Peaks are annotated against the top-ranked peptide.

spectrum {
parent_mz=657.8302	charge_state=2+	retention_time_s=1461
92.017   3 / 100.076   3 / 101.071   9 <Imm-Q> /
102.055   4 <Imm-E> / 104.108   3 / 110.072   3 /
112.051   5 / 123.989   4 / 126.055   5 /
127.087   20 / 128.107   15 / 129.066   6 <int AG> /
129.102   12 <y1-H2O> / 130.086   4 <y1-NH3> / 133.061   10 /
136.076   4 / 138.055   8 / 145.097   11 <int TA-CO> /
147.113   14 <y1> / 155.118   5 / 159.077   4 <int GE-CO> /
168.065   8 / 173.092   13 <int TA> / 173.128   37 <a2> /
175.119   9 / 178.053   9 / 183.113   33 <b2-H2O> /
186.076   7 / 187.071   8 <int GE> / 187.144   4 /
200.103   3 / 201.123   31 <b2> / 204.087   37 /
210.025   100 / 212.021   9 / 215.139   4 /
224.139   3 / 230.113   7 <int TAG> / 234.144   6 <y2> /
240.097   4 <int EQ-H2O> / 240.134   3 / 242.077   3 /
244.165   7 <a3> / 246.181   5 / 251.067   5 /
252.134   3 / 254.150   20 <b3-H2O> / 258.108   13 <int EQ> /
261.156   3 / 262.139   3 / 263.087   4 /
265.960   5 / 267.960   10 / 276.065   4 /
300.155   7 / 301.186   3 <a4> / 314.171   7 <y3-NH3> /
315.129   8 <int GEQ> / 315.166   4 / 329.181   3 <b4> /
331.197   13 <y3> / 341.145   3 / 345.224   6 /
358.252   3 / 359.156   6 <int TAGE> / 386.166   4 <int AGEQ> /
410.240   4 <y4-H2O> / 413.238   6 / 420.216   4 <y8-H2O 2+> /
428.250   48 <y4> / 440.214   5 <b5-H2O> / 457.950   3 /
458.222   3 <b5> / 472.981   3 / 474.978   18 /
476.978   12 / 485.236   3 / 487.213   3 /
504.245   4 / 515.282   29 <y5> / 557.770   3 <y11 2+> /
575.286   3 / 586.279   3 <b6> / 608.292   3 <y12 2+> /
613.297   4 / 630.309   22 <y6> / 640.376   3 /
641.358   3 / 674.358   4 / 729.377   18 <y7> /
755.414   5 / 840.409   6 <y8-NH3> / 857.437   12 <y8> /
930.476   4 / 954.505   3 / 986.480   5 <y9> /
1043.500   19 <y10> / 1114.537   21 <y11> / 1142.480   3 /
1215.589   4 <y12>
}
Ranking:
- VTAGEQVDSPPSK [confident, 99%]
Error: -0.4 ppm
Bond coverage: 12 of 12
Protein match: Cilia- and flagella-associated protein 36 (PLOB_00015466, A0ABN8R6M4)
Species: Porites lobata
Observed mass: 1313.646 Da

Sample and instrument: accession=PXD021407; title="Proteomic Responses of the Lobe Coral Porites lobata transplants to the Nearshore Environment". Material from Porites lobata was analysed. Coral host S9 fraction in 6 M urea, centrifuged to remove zooxanthellae; reduced, alkylated, trypsin-digested; nanoLC C18 (5-35% acetonitrile, 90 min) on Q Exactive, top-20 DDA, triplicate injections, QC every 5th injection. Recorded for this sample: material: coral fragment; extract: host S9 post-mitochondrial protein fraction, tryptic digest. The digesting enzyme was trypsin. MS2 spectra: HCD, acquired on Q Exactive.